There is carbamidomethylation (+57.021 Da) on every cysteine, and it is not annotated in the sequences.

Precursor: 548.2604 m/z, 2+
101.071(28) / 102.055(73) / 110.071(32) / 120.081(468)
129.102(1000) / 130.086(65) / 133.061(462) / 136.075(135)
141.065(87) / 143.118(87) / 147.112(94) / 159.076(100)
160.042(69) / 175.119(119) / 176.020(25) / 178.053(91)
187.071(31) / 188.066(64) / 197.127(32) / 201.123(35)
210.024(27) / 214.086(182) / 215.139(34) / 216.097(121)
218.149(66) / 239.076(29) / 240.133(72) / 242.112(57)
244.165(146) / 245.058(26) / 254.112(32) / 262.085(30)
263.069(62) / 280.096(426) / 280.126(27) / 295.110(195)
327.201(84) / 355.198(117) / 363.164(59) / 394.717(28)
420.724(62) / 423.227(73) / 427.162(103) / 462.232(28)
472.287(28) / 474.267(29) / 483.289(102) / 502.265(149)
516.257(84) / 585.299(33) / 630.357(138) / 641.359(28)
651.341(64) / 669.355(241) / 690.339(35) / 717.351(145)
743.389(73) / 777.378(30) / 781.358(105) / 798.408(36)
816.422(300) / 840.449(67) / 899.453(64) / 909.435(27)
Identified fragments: 102.055 imm. E, 120.081 imm. F, 133.061 y(1), 159.076 a(2), 187.071 b(2), 216.097 y(2)-CH4SO, 242.112 int(PSG), 262.085 y(2)-H2O, 263.069 y(2)-NH3, 280.096 y(2), 355.198 int(EKP), 363.164 y(3)-CH4SO, 427.162 y(3), 502.265 int(PSGLF), 516.257 p-CH4SO^2, 641.359 a(7), 651.341 b(7)-H2O, 669.355 b(7), 717.351 y(7)-CH4SO, 781.358 y(7), 798.408 b(8)-H2O, 816.422 b(8), 909.435 y(8)
Call: GEKPSGLFM[Oxidation]N [confident]
Elemental formula: C47H74N12O16S; Error: -0.4 ppm; Matched intensity: 47%; Bond coverage: 5 of 9; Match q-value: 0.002

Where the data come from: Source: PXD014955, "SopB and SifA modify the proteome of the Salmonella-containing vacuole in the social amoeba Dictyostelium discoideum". Species in the dataset: Dictyostelium discoideum and Salmonella enterica subsp. enterica serovar Typhimurium str. 14028S. Sample details: fraction: gel slice 1. Proteins were proteolysed with trypsin. Instrument used: Q Exactive. Fragmentation used: HCD.